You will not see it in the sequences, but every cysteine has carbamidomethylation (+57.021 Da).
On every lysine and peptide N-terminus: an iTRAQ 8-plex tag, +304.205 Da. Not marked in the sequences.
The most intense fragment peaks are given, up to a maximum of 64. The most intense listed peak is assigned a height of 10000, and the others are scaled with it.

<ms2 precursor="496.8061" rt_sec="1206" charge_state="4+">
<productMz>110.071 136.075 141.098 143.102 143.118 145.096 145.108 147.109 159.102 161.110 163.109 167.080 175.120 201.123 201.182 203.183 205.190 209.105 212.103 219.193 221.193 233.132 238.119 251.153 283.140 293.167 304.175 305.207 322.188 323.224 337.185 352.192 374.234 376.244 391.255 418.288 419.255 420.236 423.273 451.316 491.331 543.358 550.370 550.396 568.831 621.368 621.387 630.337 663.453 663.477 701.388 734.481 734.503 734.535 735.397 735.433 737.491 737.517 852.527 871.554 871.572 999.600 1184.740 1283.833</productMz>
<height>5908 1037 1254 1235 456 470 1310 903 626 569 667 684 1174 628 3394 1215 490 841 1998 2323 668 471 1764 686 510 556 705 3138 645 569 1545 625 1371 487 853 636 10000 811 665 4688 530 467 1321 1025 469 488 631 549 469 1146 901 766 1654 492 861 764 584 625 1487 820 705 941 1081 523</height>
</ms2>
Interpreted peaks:
451.316 → y1 +K
550.396 → y2 +V
663.477 → y3 +L
734.503 → y4 +A
871.572 → y5 +H
543.358 → y7 2+ +TL
1283.833 → y9 +VV
419.255 → b1 +N
701.388 → b4 +PNA
391.255 → a1
283.140 → internal PNA
322.188 → internal LHA
110.071 → immonium H
Call: NPNAVVTLHALVK - very high, 99%
PTMs: only the fixed ones; Calculated monoisotopic mass: 1983.2091 Da; Precursor error: -6.9 ppm; Bonds covered: 8 of 12; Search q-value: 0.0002; Measured neutral mass: 1983.195 Da; Residues whose order the peaks leave open: P2-A4, T7-L8

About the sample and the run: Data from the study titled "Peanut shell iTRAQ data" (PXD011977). This sample is of Arachis hypogaea origin. The sample: run type: fraction series; material: shell; extract: high-pH reversed-phase peptide fraction; itraq channels: mixed treatment conditions. The protease here was trypsin. Data were collected on TripleTOF 5600.